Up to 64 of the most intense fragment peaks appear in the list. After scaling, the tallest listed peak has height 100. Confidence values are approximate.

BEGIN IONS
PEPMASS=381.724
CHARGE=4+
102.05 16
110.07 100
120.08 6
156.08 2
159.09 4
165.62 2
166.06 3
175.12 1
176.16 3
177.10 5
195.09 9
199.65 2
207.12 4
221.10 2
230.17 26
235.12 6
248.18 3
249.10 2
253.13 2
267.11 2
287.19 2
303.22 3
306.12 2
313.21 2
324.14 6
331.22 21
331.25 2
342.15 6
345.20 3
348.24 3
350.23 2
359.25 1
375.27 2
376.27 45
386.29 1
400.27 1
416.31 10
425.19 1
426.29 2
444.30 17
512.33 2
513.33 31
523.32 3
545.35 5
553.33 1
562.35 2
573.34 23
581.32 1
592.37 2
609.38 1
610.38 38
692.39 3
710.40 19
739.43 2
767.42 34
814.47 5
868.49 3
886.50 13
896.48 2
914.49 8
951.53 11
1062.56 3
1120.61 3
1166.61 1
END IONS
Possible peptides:
  [TMT6plex]-TIEHGFPHK[TMT6plex] - 99%
Modified residues: a TMT 6/10/11-plex tag on the N-terminus and a TMT 6/10/11-plex tag on K9
Theoretical neutral mass: 1522.8662 Da
Cleavages seen: 8 of 8
Protein: Lethal giant larvae homologue 2 domain-containing protein (NEMVEDRAFT_v1g85009, A7RKR7)
Neutral mass: 1522.867 Da
Residues whose order the peaks leave open: none
Assignments:
mz,ion
102.05,imm E
110.07,imm H
120.08,imm F
195.09,int HG
207.12,int PH-28
230.17,cleaved tag
235.12,int PH
249.10,int EH-18
267.11,int EH
303.22,a1
331.22,b1
342.15,int HGF
359.25,y1-17
376.27,y1
416.31,a2
426.29,b2-18
444.30,b2
513.33,y2
545.35,a3
573.34,b3
592.37,y3-18
610.38,y3
692.39,b4-18
710.40,b4
739.43,a5
767.42,b5
814.47,y5
886.50,a6
896.48,b6-18
914.49,b6
951.53,y6
1062.56,y7-18

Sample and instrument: Taxonomy: Nematostella vectensis. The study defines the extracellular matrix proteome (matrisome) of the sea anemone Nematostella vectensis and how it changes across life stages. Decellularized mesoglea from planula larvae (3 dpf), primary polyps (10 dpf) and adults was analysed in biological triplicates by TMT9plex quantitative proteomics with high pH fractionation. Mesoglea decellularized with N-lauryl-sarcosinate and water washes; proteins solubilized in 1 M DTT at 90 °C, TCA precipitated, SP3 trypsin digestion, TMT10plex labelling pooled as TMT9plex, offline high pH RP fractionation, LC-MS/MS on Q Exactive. Recorded for this sample: material: decellularized mesoglea (extracellular matrix). Peptides were generated by digestion with trypsin. Spectra were acquired on Q Exactive.